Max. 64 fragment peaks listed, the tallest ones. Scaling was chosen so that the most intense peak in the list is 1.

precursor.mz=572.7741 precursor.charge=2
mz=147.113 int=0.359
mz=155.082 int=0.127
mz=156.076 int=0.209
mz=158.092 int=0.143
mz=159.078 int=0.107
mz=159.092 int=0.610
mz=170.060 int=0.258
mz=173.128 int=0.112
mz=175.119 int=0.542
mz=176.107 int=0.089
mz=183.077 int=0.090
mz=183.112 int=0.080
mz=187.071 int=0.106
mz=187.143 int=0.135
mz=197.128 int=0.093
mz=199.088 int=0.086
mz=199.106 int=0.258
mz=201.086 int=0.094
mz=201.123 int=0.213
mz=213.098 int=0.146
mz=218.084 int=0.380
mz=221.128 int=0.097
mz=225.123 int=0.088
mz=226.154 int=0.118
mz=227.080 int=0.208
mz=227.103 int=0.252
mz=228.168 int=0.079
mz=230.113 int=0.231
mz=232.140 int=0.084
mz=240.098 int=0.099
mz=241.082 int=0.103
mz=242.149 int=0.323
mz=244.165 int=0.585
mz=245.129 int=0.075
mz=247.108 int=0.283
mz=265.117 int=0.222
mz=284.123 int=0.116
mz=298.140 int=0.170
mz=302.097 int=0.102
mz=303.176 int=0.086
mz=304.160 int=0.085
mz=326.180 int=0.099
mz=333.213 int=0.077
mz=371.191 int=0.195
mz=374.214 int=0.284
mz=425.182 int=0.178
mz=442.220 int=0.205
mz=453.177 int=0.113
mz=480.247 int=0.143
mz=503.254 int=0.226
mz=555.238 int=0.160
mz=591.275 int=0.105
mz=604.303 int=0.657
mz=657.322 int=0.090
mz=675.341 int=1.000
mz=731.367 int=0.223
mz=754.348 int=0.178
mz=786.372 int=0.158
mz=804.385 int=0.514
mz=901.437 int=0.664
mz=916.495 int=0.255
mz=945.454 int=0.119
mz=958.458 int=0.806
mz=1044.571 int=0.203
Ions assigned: 175.119 is y1; 232.140 is y2; 303.176 is y3; 374.214 is y4; 503.254 is y5; 604.303 is y6; 675.341 is y7; 804.385 is y8; 901.437 is y9; 958.458 is y10; 158.092 is y1-NH3; 786.372 is y8-H2O; 442.220 is y9-H2O 2+; 155.082 is internal GP; 183.077 is internal EA-H2O; 199.106 is internal PE-CO; 201.086 is internal EA; 227.103 is internal PE; 284.123 is internal GPE; 298.140 is internal PEA; 159.092 is imm W
Assignment: WGPEATEAAGR
Certainty: 99%
Close rivals: nothing close
Theoretical neutral mass: 1143.5309 Da
Backbone bonds with an ion: 10 of 10
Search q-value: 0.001
Protein: Protein scribble homolog (SCRIB, Q14160)
Position in protein: 1249-1259
Observed mass: 1143.534 Da
Cleavage: one end was not made by the enzyme
Order not shown by the fragments: none

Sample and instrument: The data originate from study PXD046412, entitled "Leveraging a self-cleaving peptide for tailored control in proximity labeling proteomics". The sample was obtained from Homo sapiens. Sample conditions: material: cells; extract: streptavidin pull-down of biotinylated proteins. Proteins were subjected to digestion with trypsin. Mass spectrometer used: Q Exactive HF. Fragments with a clear isotope pattern were recalculated as singly charged ions.